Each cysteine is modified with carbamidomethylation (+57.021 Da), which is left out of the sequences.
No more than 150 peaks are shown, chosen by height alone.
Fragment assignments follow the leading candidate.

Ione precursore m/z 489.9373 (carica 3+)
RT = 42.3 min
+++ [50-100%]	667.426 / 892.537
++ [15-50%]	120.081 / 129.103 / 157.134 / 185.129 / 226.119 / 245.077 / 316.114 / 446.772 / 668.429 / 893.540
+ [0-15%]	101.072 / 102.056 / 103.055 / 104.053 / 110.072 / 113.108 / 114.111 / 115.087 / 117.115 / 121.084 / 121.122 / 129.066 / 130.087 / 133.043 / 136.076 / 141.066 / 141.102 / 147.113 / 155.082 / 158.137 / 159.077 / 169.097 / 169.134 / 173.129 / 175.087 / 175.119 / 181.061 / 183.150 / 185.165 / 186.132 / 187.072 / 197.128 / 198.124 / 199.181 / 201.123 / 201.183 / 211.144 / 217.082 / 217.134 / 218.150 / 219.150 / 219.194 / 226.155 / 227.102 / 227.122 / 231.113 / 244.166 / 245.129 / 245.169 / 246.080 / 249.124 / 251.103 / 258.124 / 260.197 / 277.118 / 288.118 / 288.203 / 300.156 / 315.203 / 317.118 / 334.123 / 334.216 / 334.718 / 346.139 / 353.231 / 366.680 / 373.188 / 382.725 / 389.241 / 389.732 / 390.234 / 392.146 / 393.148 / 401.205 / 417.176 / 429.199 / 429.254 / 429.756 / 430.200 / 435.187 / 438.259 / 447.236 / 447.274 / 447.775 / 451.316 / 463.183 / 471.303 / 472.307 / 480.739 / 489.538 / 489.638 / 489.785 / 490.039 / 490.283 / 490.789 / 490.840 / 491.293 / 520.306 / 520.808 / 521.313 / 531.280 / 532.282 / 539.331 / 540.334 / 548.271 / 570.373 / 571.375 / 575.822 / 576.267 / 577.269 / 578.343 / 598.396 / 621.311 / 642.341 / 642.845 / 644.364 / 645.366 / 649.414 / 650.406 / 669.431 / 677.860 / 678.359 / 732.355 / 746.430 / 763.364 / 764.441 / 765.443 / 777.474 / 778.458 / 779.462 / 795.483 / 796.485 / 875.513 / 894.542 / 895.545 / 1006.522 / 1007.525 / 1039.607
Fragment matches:
101.07 → immonium Q
102.06 → immonium E
120.08 → immonium F
121.08 → immonium F 13C
129.10 → y1-H2O
130.09 → y1-NH3
141.10 → int(PA-CO)
147.11 → y1
157.13 → a2
158.14 → a2 13C
159.08 → int(AD-CO)
169.10 → int(PA)
169.13 → int(PV-CO)
185.13 → b2
186.13 → b2 13C
187.07 → int(AD)
197.13 → int(PV)
198.12 → int(PQ-CO)
201.12 → y2-NH3
217.08 → int(DE-CO)
217.13 → int(FP-CO)
218.15 → y2
226.12 → int(PQ)
227.12 → int(PQ) 13C
245.08 → int(DE)
245.13 → int(FP)
246.08 → int(DE) 13C
249.12 → int(EF-CO)
277.12 → int(EF)
300.16 → b3
315.20 → y3
316.11 → int(ADE)
317.12 → int(ADE) 13C
334.22 → y6++
334.72 → y6++ 13C
353.23 → int(PVR)
373.19 → int(FPQ)
389.73 → y7-NH3++
390.23 → y7-NH3++ 13C
392.15 → int(DEF)
393.15 → int(DEF) 13C
401.21 → a4
429.20 → b4
430.20 → b4 13C
438.26 → y8-NH3++
446.77 → y8++
447.27 → y8++ 13C
447.78 → y8++ 13C2
463.18 → int(ADEF)
471.30 → y4
472.31 → y4 13C
520.31 → y9++
520.81 → y9++ 13C
521.31 → y9++ 13C2
548.27 → a5
570.37 → y5
571.38 → y5 13C
575.82 → y10-H2O++
576.27 → b5
577.27 → b5 13C
578.34 → int(PQPVR)
642.34 → y11++
642.85 → y11++ 13C
650.41 → y6-NH3
667.43 → y6
668.43 → y6 13C
669.43 → y6 13C2
677.86 → y12++
678.36 → y12++ 13C
778.46 → y7-NH3
779.46 → y7-NH3 13C
795.48 → y7
796.49 → y7 13C
875.51 → y8-NH3
892.54 → y8
893.54 → y8 13C
894.54 → y8 13C2
895.55 → y8 13C3
1039.61 → y9
Possible peptides:
1) LADEFPQPVRPAK [almost certain]
Mods: none
Formula: C67H106N18O19
Error: +1.3 ppm
Protein's organism: Homo sapiens

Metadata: The biological source of the sample is Homo sapiens. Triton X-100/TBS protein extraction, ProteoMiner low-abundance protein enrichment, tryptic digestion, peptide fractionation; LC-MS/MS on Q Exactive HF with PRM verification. Sample details: material: kidney tissue; method: LC-MS/MS, Q Exactive HF. Method used for fragmentation: HCD.